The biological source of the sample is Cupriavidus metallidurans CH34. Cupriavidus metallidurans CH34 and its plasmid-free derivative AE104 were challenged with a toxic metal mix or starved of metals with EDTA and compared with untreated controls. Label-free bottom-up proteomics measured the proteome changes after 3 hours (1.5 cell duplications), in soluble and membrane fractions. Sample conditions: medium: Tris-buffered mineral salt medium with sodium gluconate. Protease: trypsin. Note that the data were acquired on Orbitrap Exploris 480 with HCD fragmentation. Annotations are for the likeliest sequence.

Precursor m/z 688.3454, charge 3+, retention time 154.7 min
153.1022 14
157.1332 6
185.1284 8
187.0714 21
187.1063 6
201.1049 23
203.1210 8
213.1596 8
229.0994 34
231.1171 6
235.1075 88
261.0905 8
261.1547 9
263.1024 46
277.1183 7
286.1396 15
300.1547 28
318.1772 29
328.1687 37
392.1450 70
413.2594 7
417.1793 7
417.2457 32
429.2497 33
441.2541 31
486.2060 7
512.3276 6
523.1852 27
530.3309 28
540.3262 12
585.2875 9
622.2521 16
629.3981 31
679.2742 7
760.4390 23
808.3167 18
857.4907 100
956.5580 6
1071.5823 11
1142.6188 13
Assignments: internal-IA-CO (157.13), internal-IA (185.13), internal-GE (187.07), internal-PM-CO (201.10), internal-MV-CO (203.12), internal-VL (213.16), internal-PM (229.10), internal-MV (231.12), a2 (235.11), internal-EM (261.09), y2 (261.15), b2 (263.10), internal-FE (277.12), internal-VGE (286.14), internal-GEI (300.15), y3 (318.18), internal-VPM (328.17), b3 (392.15), internal-EMVG (417.18), y4 (417.25), y8 2+ (429.25), internal-PMVL (441.25), b4 (523.19), y5 (530.33), b5 (622.25), y6 (629.40), b6 (679.27), y7 (760.44), b7 (808.32), y8 (857.49), y9 (956.56), y10 (1071.58), y11 (1142.62)
Top hit: DFEMVGEIADVPMVLVGNK
Conf.: high, 99%
Modifications: none | Chemical formula: C91H147N21O29S2 | Mass error: +1.4 ppm | Intensity explained: 93% | Source protein: Extra-cytoplasmic Solute Receptor (bug, Q1LS60) | Position in protein: 116-134 | Taxon: Cupriavidus metallidurans | Precursor neutral mass: 2062.014 Da